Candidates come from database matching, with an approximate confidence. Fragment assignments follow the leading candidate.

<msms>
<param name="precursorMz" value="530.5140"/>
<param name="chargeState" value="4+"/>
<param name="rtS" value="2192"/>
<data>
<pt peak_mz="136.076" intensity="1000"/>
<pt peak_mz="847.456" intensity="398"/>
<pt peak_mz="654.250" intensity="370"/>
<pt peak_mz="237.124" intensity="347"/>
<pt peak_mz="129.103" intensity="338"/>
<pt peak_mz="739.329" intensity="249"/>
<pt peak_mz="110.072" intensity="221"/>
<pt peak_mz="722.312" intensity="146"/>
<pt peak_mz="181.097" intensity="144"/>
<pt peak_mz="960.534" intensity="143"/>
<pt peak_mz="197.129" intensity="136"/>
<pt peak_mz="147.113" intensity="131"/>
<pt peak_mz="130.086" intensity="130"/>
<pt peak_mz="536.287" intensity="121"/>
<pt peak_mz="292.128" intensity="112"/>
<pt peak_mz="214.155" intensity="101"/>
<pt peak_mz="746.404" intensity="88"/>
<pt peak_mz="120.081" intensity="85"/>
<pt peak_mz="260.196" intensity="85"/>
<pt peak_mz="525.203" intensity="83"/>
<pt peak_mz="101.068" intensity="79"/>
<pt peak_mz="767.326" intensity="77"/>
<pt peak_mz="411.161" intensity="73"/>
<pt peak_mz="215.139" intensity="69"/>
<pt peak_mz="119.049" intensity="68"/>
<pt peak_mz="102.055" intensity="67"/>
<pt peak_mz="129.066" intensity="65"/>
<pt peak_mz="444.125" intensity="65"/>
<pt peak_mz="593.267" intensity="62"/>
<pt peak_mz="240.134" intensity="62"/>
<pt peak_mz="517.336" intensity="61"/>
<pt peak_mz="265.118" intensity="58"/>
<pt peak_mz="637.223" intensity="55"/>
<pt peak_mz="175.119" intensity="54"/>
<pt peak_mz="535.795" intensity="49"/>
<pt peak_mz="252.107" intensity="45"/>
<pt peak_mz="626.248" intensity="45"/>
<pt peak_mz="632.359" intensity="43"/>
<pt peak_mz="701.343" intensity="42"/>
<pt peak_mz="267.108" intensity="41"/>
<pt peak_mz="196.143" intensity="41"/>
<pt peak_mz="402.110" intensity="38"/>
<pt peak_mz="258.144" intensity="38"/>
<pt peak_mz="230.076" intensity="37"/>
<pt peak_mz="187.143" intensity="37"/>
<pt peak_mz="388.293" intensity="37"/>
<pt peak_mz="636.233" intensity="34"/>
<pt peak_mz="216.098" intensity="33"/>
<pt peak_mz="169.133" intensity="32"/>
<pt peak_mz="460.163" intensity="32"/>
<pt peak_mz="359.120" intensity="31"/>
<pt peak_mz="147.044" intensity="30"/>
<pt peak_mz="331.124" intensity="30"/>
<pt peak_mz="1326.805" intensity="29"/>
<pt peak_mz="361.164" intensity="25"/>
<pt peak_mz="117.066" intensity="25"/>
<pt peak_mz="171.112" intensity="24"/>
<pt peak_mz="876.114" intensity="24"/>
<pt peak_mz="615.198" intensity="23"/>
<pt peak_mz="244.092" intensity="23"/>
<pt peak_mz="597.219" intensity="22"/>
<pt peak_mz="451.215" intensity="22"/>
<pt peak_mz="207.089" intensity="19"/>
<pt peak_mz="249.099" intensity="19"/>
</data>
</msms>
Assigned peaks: 136.076 -> imm. Y, 847.456 -> y7, 654.250 -> b6, 237.124 -> int TY-CO, 129.103 -> y1-H2O, 110.072 -> imm. H, 960.534 -> y8, 197.129 -> int IT-H2O, 147.113 -> y1, 130.086 -> y1-NH3, 536.287 -> y9-NH3²⁺, 292.128 -> int YQ, 746.404 -> y6, 260.196 -> y2, 525.203 -> b5, 767.326 -> b7, 411.161 -> b4, 215.139 -> int IT, 102.055 -> imm. E, 240.134 -> int EK-H2O, 517.336 -> y4, 265.118 -> int TY, 637.223 -> b6-NH3, 535.795 -> y9-H2O²⁺, 252.107 -> int HN, 626.248 -> a6, 632.359 -> y5, 267.108 -> int EH, 258.144 -> int EK, 230.076 -> int ND, 187.143 -> int IT-CO, 388.293 -> y3, 636.233 -> b6-H2O, 216.098 -> int TN, 460.163 -> int TNDE, 359.120 -> int NDE, 331.124 -> int TND, 117.066 -> a2, 244.092 -> int NE, 249.099 -> int EH-H2O
ID: GSEHNEITYQITNDEKIK
How sure: near certain, 99%
Also possible: -
Calculated monoisotopic mass: 2118.0229 Da; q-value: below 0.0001

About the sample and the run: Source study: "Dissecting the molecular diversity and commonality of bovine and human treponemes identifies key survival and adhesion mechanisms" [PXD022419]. Experimental condition: material: cell pellet. The protein sample was treated with trypsin for digestion. Analysis was carried out on Q Exactive.